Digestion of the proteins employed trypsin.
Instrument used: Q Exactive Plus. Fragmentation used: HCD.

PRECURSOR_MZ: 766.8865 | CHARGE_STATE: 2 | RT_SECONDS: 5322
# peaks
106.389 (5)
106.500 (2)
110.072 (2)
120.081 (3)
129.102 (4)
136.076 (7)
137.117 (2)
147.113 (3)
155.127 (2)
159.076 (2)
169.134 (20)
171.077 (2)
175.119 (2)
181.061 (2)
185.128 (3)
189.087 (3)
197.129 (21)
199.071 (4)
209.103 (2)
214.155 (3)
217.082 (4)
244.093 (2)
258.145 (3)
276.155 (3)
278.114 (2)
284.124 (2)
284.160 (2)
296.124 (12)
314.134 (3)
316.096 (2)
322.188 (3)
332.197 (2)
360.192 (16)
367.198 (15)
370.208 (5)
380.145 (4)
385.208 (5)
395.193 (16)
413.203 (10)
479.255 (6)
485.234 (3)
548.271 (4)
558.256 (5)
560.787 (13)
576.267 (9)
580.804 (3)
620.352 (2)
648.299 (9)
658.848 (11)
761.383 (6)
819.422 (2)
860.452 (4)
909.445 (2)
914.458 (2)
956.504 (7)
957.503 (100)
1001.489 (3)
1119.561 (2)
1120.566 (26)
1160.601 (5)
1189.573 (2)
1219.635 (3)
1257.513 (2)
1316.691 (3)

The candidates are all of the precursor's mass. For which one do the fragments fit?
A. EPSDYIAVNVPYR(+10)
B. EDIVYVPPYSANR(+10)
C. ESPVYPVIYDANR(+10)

C - ESPVYPVIYDANR(+10).

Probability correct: 99%
Identified fragments:
  136.076 Imm-Y
  169.134 PV-CO internal
  185.128 y1
  189.087 a2
  197.129 PV internal
  199.071 b2-H2O
  217.082 b2
  284.160 SPV internal
  296.124 b3-H2O
  314.134 b3
  360.192 PVY internal
  370.208 y3
  385.208 a4
  395.193 b4-H2O
  413.203 b4
  479.255 y8^2
  485.234 y4
  548.271 a5
  558.256 b5-H2O
  560.787 y9^2
  576.267 b5
  648.299 y5
  658.848 y11^2
  761.383 y6
  860.452 y7
  957.503 y8
  1120.566 y9
  1219.635 y10
  1316.691 y11